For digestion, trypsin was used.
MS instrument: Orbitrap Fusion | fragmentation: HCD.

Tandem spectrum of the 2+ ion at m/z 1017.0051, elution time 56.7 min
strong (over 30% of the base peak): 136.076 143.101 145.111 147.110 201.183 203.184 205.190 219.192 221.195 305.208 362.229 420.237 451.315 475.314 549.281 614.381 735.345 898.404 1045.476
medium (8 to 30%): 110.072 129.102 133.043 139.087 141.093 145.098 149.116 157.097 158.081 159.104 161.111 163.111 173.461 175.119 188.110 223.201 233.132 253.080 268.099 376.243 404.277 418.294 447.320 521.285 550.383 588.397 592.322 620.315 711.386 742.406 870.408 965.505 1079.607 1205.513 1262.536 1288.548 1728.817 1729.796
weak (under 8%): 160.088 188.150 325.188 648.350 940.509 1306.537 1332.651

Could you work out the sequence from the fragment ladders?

The precursor ion at m/z 1017.0051 carries charge 2+, so its neutral mass is 2031.996 Da.

Reading from the N-terminal end, the b series starts at a proton (1.007):
b1 420.237: +419.230 = D with the terminal +304.21
b2 549.281: +129.044 = E
b3 620.315: +71.034 = A
b4 735.345: +115.030 = D
b5 898.404: +163.059 = Y
b6 1045.476: +147.072 = F
b7 1205.513: +160.037 = C(+57.02)
From the last b ion up to MH+ less water: 809.48 = a gap (residues unknown)

Together the steps give (+304.21)-DEADYFC(+57.02)[gap 809.48], with each open stretch written as its mass.

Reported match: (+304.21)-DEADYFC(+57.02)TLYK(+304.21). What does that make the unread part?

The gap of 809.48 is TLYK(+304.21), calculated 809.495.
Whole peptide: calculated 2032.007 Da, measured 2031.996.

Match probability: 0.99
Ion assignments:
133.04 → imm C(cam)
136.08 → imm Y
420.24 → b1+
451.32 → y1+
521.29 → a2+
549.28 → b2+
592.32 → a3+
614.38 → y2+
620.32 → b3+
735.35 → b4+
870.41 → a5+
898.40 → b5+
1045.48 → b6+
1205.51 → b7+
1288.55 → b8-H2O+
1306.54 → b8+